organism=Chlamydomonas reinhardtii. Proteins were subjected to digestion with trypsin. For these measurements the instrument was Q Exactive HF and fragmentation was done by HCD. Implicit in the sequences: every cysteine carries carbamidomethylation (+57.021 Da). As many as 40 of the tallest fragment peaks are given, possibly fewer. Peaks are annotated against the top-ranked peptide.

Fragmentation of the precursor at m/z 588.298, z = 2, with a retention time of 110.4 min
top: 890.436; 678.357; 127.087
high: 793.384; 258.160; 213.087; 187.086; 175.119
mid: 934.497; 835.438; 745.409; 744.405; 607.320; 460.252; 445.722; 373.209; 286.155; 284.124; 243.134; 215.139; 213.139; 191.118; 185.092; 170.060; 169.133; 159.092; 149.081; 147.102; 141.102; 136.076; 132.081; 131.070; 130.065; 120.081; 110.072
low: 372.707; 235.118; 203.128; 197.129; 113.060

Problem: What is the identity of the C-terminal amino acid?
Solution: Arginine, symbol R.

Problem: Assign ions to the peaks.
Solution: y(1) +R = 175.119, y(4) +GLD = 460.252, y(5) +F = 607.320, y(6) +A = 678.357, y(7) +D = 793.384, y(8) +P = 890.436, y(8)(2+) = 445.722, b(2) +VW = 286.155, a(2) = 258.160, int. PD-CO = 185.092, int. PD = 213.087, int. PDA = 284.124, F immonium = 120.081, W immonium = 159.092

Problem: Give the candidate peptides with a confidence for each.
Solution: VWPDAFGLDR
Confidence: confident, 98%

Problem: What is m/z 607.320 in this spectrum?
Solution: Peak m/z 607.320 -> y(5): the last 5 residues (FGLDR), charge 1+.